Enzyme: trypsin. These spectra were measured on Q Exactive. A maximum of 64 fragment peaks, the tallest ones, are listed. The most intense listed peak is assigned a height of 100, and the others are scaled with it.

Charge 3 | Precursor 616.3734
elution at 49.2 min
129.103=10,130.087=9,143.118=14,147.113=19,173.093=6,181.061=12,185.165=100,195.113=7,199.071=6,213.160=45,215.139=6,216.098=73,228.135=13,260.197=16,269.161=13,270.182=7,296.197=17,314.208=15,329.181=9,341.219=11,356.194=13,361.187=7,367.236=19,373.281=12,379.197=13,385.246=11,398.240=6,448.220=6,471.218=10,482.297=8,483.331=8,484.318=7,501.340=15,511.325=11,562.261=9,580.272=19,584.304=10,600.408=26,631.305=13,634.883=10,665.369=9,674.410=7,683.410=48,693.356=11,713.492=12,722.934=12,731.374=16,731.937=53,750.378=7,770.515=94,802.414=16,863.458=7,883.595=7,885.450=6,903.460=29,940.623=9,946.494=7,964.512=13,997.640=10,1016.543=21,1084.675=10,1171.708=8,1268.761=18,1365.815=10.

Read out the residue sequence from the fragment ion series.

The 3+ precursor ion, m/z 616.3734, has neutral mass 1846.098 Da.

y series (read from the C-terminus; start 19.018, water plus a proton):
y1 147.113: +128.095 = K
y2 260.197: +113.084 = L/I
y3 373.281: +113.084 = L/I
y4 501.340: +128.059 = Q
y5 600.408: +99.068 = V
y6 713.492: +113.084 = L/I
y7 770.515: +57.023 = G
y8 883.595: +113.080 = L/I
y9 940.623: +57.028 = G
y10 997.640: +57.017 = G
y11 1084.675: +87.035 = S
y12 1171.708: +87.033 = S
y13 1268.761: +97.053 = P
y14 1365.815: +97.054 = P
From: last y ion; to: whole peptide (MH+); difference: 481.29 = an unassigned stretch

b ladder from the N-terminus, baseline proton = 1.007:
b2 213.160: +212.153 = maybe L/I + V; order not shown
b3 314.208: +101.048 = T
b4 385.246: +71.038 = A
b5 482.297: +97.051 = P
b? 964.512: +482.215 = an unassigned stretch

That gives [212.153 Da]TAPPPSSGGLGLVQLLK; these steps do not settle the rest. Mass does not tell L from I, so L stands for either.

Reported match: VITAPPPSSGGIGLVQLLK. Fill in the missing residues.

212.153 Da is VI, whose residues add up to 212.152.
The peptide's calculated mass is 1846.093 Da.

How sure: 0.99
Annotation: 185.165: a2 | 770.515: y7 | 731.937: y15^2 | 683.410: y14^2 | 213.160: b2 | 600.408: y5 | 367.236: b4-18 | 147.113: y1 | 1268.761: y13 | 296.197: b3-18 | 260.197: y2 | 501.340: y4 | 314.208: b3 | 964.512: b11 | 228.135: int. VQ | 379.197: int. PPPS | 373.281: y3 | 713.492: y6 | 722.934: y15-18^2 | 341.219: int. LVQ | 385.246: b4 | 129.103: y1-18 | 634.883: y13^2 | 1084.675: y11 | 1365.815: y14 | 997.640: y10 | 940.623: y9 | 130.087: y1-17 | 482.297: b5 | 1171.708: y12 | 483.331: y4-18 | 270.182: int. GLV | 674.410: y14-18^2 | 946.494: b11-18 | 195.113: int. PP | 883.595: y8 | 484.318: y4-17 | 173.093: int. TA | 215.139: int. IT | 398.240: int. GLVQ